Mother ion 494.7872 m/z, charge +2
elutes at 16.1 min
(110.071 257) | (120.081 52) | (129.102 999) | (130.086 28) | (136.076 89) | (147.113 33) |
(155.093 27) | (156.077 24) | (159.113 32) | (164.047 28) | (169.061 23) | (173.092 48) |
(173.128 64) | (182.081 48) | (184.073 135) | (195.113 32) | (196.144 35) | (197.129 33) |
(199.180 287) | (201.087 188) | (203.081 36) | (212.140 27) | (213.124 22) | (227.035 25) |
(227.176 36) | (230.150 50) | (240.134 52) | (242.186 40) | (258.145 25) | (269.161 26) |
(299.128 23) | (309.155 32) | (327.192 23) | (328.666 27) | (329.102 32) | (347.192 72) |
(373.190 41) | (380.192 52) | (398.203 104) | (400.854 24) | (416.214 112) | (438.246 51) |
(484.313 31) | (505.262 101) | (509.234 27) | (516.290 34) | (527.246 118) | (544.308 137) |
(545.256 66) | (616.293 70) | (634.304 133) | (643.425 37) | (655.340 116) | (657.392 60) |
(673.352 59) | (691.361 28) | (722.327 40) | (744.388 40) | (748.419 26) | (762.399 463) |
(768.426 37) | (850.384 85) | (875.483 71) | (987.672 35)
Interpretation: ILKETQEK
Conf.: 80%
Also possible: LLKEGTKEA, probability 5%
Measured neutral mass: 987.560 Da
Annotated peaks for the leading candidate: y1 at 147.113, y4 at 505.262, y5 at 634.304, y6 at 762.399, y7 at 875.483, y7(2+) at 438.246, b2 at 227.176, b4 at 484.313, y1-18 at 129.102, y1-17 at 130.086, y2-18 at 258.145, y5-18 at 616.293, y6-18 at 744.388, y6-17(2+) at 373.190, a2 at 199.180

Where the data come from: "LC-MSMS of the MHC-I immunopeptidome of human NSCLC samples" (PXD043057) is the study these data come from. The sample originates from Homo sapiens. Recorded for this sample: material: lung tumor tissue; clinical group: non-small cell lung carcinoma; extract: MHC class I immunoprecipitation (W6/32), eluted peptides. No protease was used to prepare these peptides. Instrument | orbitrap.